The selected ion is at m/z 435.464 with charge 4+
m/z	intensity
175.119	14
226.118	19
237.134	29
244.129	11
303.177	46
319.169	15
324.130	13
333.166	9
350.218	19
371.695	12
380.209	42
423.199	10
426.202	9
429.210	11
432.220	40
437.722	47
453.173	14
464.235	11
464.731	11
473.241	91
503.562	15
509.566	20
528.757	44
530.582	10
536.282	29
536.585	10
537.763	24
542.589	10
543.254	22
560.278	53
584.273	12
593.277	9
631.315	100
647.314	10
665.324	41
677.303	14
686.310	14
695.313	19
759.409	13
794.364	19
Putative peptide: LVHGEEEADKAQEGAR
Confidence: 99%
Molecular formula: C71H115N23O28 | Share of listed intensity explained: 89% | Cleavages seen: 13 of 15 | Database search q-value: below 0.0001 | Organism: [Clostridium] asparagiforme | Residues the ladder does not order: G4-E5, G14-A15
Assigned peaks: [(175.12, "y1 +R"), (303.18, "y3 +GA"), (432.22, "y4 +E"), (560.28, "y5 +Q"), (631.32, "y6 +A"), (759.41, "y7 +K"), (380.21, "y7 2+"), (437.72, "y8 2+ +D"), (473.24, "y9 2+ +A"), (537.76, "y10 2+ +E"), (695.31, "y13 2+ +GEE"), (509.57, "y14 3+ +H"), (542.59, "y15 3+ +V"), (350.22, "b3 +LVH"), (536.28, "b5 +GE"), (665.32, "b6 +E"), (333.17, "b6 2+"), (794.36, "b7 +E"), (543.25, "y5-NH3"), (371.70, "y7-NH3 2+"), (429.21, "y8-NH3 2+"), (464.24, "y9-H2O 2+"), (464.73, "y9-NH3 2+"), (528.76, "y10-H2O 2+"), (593.28, "y11-H2O 2+"), (686.31, "y13-H2O 2+"), (647.31, "b6-H2O"), (237.13, "int. VH"), (244.13, "int. DK"), (324.13, "int. HGE"), (423.20, "int. VHGE"), (453.17, "int. HGEE")]

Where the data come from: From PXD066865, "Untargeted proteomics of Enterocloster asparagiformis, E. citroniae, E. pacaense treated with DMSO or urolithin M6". Recorded for this sample: material: cell lysate; treatment: vehicle (DMSO); time: 4 h. Peptides were generated by digestion with trypsin. MS/MS acquired on Orbitrap Fusion.